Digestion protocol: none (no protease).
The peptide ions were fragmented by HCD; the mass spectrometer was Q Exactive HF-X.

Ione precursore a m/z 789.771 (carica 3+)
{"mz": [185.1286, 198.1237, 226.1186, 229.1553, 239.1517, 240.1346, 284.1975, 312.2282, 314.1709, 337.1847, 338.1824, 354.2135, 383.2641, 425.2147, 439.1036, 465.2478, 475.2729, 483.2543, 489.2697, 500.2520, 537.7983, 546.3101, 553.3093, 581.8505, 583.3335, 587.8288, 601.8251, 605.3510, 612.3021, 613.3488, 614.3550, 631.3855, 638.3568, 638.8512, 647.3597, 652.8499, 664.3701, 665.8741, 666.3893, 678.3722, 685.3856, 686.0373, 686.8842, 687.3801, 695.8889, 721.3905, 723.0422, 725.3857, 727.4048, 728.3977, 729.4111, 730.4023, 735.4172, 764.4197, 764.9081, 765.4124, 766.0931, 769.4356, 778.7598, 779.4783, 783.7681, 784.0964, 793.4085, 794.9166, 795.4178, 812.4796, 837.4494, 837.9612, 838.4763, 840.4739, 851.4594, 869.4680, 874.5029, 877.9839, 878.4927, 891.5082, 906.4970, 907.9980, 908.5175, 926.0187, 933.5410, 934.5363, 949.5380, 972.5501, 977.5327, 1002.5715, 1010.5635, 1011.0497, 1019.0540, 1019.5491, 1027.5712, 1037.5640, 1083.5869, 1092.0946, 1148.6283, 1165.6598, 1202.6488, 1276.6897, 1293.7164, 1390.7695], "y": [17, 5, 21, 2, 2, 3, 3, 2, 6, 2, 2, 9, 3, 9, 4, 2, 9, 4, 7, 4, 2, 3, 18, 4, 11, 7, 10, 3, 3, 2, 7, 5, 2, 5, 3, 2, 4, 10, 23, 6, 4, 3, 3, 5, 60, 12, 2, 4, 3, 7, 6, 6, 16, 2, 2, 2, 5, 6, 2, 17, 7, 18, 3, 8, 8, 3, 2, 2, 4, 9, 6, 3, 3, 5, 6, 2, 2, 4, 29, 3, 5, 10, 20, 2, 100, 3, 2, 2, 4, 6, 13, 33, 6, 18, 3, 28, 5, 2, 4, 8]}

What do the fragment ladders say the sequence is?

The neutral mass is 2366.291 Da for the 3+ precursor at m/z 789.771.

y series, C-terminal end first, starting from the mass of water plus a proton (19.018):
y2 338.1824: +319.1646 = a mass that would fit R + Y
y3 425.2147: +87.0323 = S
y4 553.3093: +128.0946 = K
y5 666.3893: +113.0800 = L/I
y6 779.4783: +113.0890 = L/I
y7 908.5175: +129.0392 = E
y8 1037.5640: +129.0465 = E
y9 1165.6598: +128.0958 = K
y10 1293.7164: +128.0566 = Q
y11 1390.7695: +97.0531 = P
Delta (MH+ - last y): 976.53 = a stretch that the mass alone does not identify

b ladder, starting at 1.007 for a proton, read from the N-terminus:
b2 185.1286: +184.1213 = a mass that would fit A + L/I
b3 314.1709: +129.0423 = E
b4 500.2520: +186.0811 = W
b6 769.4356: +269.1836 = a mass that would fit L/I + R
b7 840.4739: +71.0383 = A
b8 977.5327: +137.0588 = H
b10 1202.6488: +225.1161 = a mass that would fit P + Q

Reading, N- to C-terminus: [184.1213]EW[269.1836]AHPQKEELLKS[319.1646] (unresolved stretches are given as masses). L = Leu or Ile.

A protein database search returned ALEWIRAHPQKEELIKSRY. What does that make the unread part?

AL weighs 184.121, for the gap of 184.1213.
IR weighs 269.185, for the gap of 269.1836.
RY weighs 319.164, for the gap of 319.1646.
Its calculated mass is 2366.286 Da, and the precursor gives 2366.291.

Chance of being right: 0.99
Assigned peaks:
y2 +RY	338.1824
y3 +S	425.2147
y4 +K	553.3093
y5 +I	666.3893
y6 +L	779.4783
y7 +E	908.5175
y8 +E	1037.5640
y9 +K	1165.6598
y9 2+	583.3335
y10 +Q	1293.7164
y10 2+	647.3597
y11 +P	1390.7695
y11 2+	695.8889
y12 2+ +H	764.4197
y14 2+ +RA	877.9839
y15 2+ +I	934.5363
y16 2+ +W	1027.5712
y16 3+	685.3856
y17 2+ +E	1092.0946
y17 3+	728.3977
y18 2+ +L	1148.6283
y18 3+	766.0931
b2 +AL	185.1286
b3 +E	314.1709
b4 +W	500.2520
b6 +IR	769.4356
b7 +A	840.4739
b8 +H	977.5327
b8 2+	489.2697
b9 2+ +P	537.7983
b10 +Q	1202.6488
b10 2+	601.8251
b11 2+ +K	665.8741
b13 2+ +EE	794.9166
b14 2+ +L	851.4594
b15 2+ +I	907.9980
y8-H2O	1019.5491
y10-NH3	1276.6897
y10-H2O 2+	638.3568
y10-NH3 2+	638.8512
y11-H2O 2+	686.8842
y11-NH3 2+	687.3801
y14-NH3 2+	869.4680
y15-NH3 2+	926.0187
y16-NH3 2+	1019.0540
y17-NH3 2+	1083.5869
b12-H2O 2+	721.3905
a7	812.4796
a8	949.5380
precursor-H2O 3+	783.7681
precursor-NH3 3+	784.0964
int PQ-CO	198.1237
int PQ	226.1186
int PQK	354.2135
int PQKE	483.2543
int PQKEE	612.3021
int PQKEEL	725.3857
b13 2+ iso1	795.4178
y14 2+ iso1	878.4927